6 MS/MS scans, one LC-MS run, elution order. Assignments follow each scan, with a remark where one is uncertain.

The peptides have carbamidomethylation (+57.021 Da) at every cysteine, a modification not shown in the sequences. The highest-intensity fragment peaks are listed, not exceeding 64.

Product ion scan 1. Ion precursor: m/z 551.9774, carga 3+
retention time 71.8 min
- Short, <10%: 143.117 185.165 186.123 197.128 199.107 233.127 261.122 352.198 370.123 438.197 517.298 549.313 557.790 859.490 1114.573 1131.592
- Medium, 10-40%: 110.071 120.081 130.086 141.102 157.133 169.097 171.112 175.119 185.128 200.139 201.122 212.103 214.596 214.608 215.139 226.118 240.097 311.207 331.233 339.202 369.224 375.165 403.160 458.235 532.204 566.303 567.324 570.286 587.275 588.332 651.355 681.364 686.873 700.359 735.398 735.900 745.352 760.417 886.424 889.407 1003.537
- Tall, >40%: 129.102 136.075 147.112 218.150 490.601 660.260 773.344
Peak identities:
  147.112 y1
  218.150 y2
  331.233 y3
  352.198 y6^2
  760.417 y7
  859.490 y8
  1003.537 y10
  1131.592 y11
  566.303 y11^2
  651.355 y13^2
  686.873 y14^2
  735.398 y15^2
  490.601 y15^3
  185.128 b2
  129.102 y1-18
  130.086 y1-17
  200.139 y2-18
  201.122 y2-17
  1114.573 y11-17
  557.790 y11-17^2
  157.133 a2
  226.118 internal PAG
  339.202 internal PAGI
  735.900 y15^2 isotope
Leading candidate: LAPAGIQGSVGKDD(me)IAK
Chance of being right: 40%
Runners-up: LAPAGIQGSVGKD(me)DIAK, probability 40%; LAPAGIQGSVGK(me)DDIAK, probability 10%

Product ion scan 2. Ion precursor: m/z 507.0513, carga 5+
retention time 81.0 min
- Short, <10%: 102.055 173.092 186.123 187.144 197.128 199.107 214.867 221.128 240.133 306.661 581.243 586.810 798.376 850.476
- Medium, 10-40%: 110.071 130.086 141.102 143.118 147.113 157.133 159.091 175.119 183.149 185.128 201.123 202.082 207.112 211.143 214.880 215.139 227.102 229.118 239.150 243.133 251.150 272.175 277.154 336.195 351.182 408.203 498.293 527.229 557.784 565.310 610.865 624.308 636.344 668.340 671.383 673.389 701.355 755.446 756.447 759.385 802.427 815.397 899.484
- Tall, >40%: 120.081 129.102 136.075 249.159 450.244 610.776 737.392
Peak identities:
  175.119 y1
  701.355 y6
  351.182 y6^2
  815.397 y7
  408.203 y7^2
  557.784 y9^2
  251.150 b2
  527.229 b4
  610.776 b10^2
  798.376 y7-17
  102.055 E immonium
  110.071 H immonium
  159.091 W immonium
Leading candidate: HLM(ox)EISQNHNPVWINPDDAKR isolated at M+1
Chance of being right: 90%
Runners-up: n/a
Chemical formula: C109H168N34O34S

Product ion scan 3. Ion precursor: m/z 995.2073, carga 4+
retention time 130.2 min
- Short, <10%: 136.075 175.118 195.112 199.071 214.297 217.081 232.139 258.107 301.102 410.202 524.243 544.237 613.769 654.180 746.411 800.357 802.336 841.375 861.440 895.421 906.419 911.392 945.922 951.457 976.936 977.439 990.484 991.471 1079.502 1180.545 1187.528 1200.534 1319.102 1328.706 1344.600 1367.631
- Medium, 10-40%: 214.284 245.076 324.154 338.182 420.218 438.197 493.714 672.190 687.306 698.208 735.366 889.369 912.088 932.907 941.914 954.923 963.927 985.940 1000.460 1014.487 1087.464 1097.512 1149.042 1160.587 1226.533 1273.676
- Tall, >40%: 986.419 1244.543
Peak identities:
  175.118 y1
  338.182 y2
  524.243 y4
  687.306 y5
  802.336 y6
  889.369 y7
  986.419 y8
  493.714 y8^2
  1087.464 y9
  544.237 y9^2
  1200.534 y10
  1344.600 y12
  1000.460 y17^2
  1149.042 y20^2
  1319.102 y23^2
  1367.631 y24^2
  912.088 y24^3
  245.076 b2
  895.421 b8
  1097.512 b10
  1244.543 b11
  841.375 b15^2
  735.366 b20^3
  1079.502 b10-18
  1180.545 b11-64
  1226.533 b11-18
  613.769 b11-18^2
  217.081 a2
  195.112 internal PP
  324.154 internal PPE
  438.197 internal PPEN
  136.075 Y immonium
Leading candidate: N(deam)ELGIEHTTTM(ox)PPENPSLPKEDWGSLTPSDYGEYR
Chance of being right: 98%
Runners-up: n/a
Chemical formula: C173H257N43O63S

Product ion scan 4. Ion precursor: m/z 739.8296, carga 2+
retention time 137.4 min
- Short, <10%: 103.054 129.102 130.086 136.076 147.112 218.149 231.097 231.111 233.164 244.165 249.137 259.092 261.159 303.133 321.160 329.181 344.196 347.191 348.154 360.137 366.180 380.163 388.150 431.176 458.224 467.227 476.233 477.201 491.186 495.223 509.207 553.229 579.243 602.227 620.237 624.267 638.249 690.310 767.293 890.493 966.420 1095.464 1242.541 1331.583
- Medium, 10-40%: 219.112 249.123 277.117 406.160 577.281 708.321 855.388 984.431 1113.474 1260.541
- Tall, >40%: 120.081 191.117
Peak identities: no assignments
Leading candidate: none found

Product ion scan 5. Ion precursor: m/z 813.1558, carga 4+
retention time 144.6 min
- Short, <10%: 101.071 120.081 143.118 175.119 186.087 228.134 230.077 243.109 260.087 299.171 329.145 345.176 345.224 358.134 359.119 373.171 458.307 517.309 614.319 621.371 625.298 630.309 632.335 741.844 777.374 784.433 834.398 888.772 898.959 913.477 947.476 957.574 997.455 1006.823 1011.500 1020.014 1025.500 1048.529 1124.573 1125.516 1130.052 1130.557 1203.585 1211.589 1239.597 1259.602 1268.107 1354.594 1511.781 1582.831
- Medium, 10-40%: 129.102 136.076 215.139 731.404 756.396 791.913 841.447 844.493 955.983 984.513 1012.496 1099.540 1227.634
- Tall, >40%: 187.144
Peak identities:
  175.119 y1
  345.224 y3
  458.307 y4
  621.371 y5
  784.433 y6
  984.513 y8
  1099.540 y9
  1227.634 y10
  614.319 y10^2
  1511.781 y13
  756.396 y13^2
  1582.831 y14
  791.913 y14^2
  841.447 y15^2
  898.959 y16^2
  955.983 y17^2
  1020.014 y18^2
  1130.052 y20^2
  1203.585 y21^2
  1268.107 y22^2
  1012.496 y27^3
  215.139 b2
  1048.529 b10
  1211.589 b11
  834.398 b15^2
  947.476 y17-17^2
  1011.500 y18-17^2
  1259.602 y22-17^2
  187.144 a2
  228.134 internal NI
  230.077 internal ND
  243.109 internal QN
  260.087 internal SDG
  329.145 internal NDV
  358.134 internal QND
  373.171 internal LSDG
  101.071 Q immonium
  120.081 F immonium
  136.076 Y immonium
  1130.557 y20^2 isotope
Leading candidate: TLSDGLKEFGYQNDVAGNIKDGE(me)YYLGIR
Chance of being right: 55%
Runners-up: TLSDGLKEFGYQNDVAGNIKD(me)GEYYLGIR, probability 25%

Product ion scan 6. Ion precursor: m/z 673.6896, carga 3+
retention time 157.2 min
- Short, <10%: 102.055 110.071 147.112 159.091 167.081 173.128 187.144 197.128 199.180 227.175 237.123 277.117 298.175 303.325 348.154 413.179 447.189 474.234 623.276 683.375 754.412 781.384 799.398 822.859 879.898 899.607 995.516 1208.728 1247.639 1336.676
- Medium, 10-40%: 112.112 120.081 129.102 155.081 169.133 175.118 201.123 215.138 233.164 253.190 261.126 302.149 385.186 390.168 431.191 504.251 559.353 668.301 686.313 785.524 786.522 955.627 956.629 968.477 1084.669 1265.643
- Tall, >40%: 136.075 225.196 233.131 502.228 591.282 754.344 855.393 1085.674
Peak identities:
  175.118 y1
  504.251 y4
  591.282 y5
  754.344 y6
  855.393 y7
  968.477 y8
  1265.643 y11
  1336.676 y12
  253.190 b2
  683.375 b6
  754.412 b7
  1247.639 y11-18
  112.112 a1
  225.196 a2
  155.081 internal PG
  173.128 internal SI-28
  187.144 internal LT-28
  197.128 internal LT-18
  199.180 internal IL-28
  201.123 internal SI
  215.138 internal LT
  227.175 internal IL
  277.117 internal FE
  298.175 internal PSI
  302.149 internal PGF
  348.154 internal FEA
  431.191 internal PGFE
  502.228 internal PGFEA
  102.055 E immonium
  120.081 F immonium
  136.075 Y immonium
Leading candidate: (+26)-LIPGFEAPSILTYSSQNR
Chance of being right: 80%
Runners-up: n/a

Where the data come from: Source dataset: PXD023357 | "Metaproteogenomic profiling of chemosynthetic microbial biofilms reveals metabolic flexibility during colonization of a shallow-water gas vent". The sample: organism: microbial mat metagenome (Epsilon- and Gammaproteobacteria); material: filamentous microbial biofilm; setting: shallow-water marine gas vent, about 3 m depth; extract: total protein, Laemmli buffer and urea, in-gel trypsin digest; method: label-free nanoLC-MS/MS, C18, Q Exactive HF, data-dependent acquisition. The peptides come from proteins digested with trypsin.